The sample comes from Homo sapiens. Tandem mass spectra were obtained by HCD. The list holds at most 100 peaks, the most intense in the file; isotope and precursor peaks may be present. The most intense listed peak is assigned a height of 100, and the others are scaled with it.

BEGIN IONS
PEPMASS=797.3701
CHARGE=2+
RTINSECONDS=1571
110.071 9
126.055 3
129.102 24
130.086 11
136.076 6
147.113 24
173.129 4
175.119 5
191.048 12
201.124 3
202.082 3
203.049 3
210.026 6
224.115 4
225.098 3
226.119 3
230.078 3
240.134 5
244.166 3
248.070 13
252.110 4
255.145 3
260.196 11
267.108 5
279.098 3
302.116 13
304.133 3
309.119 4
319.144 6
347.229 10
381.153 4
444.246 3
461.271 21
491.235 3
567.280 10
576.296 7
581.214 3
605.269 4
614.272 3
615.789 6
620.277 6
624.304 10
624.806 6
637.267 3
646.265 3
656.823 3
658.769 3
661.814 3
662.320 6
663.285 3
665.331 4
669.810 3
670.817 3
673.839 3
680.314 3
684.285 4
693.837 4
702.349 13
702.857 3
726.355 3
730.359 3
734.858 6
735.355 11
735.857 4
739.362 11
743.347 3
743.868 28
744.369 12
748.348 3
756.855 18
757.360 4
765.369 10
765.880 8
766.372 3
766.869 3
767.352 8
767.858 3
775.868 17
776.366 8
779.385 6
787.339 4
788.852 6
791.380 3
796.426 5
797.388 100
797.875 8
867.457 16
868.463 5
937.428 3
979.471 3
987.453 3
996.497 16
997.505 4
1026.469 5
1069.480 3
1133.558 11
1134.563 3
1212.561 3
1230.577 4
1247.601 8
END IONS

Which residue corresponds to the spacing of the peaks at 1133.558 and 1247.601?
They sit 114.043 apart, and that matches asparagine (N) (residue mass 114.043).

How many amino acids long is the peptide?
Its length is 13 residues.

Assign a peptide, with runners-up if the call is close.
(carb)-M(ox)GVNHEKYDNSLK
Posterior probability: 0.99

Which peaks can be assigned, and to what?
110.071,immonium H
129.102,y1-H2O
130.086,y1-NH3
136.076,immonium Y
147.113,y1
173.129,internal-SL-CO
191.048,b1
201.124,internal-SL
202.082,internal-NS
224.115,internal-NH-CO
230.078,internal-DN
248.070,b2
252.110,internal-NH
260.196,y2
267.108,internal-HE
279.098,internal-YD
319.144,a3
347.229,y3
381.153,internal-NHE
444.246,y4-NH3
461.271,y4
567.280,y9 2+
576.296,y5
581.214,b5-NH3
615.789,y10-NH3 2+
624.304,y10 2+
624.806,y10 2+ iso1
658.769,b11-H2O 2+
663.285,b6-CH4SO
665.331,y11-NH3 2+
673.839,y11 2+
693.837,y12-NH3 2+
702.349,y12 2+
702.857,y12 2+ iso1
739.362,y6
765.369,parent-CH4SO 2+
788.852,parent-NH3 2+
791.380,b7-CH4SO
867.457,y7
868.463,y7 iso1
979.471,y8-NH3
996.497,y8
997.505,y8 iso1
1133.558,y9
1134.563,y9 iso1
1230.577,y10-NH3
1247.601,y10

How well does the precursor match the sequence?
We calculate m/z 797.3699, so the error is +0.2 ppm.

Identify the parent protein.
Glyceraldehyde-3-phosphate dehydrogenase (GAPDH, P04406), residues 133 to 145.

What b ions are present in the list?
b1 and b2.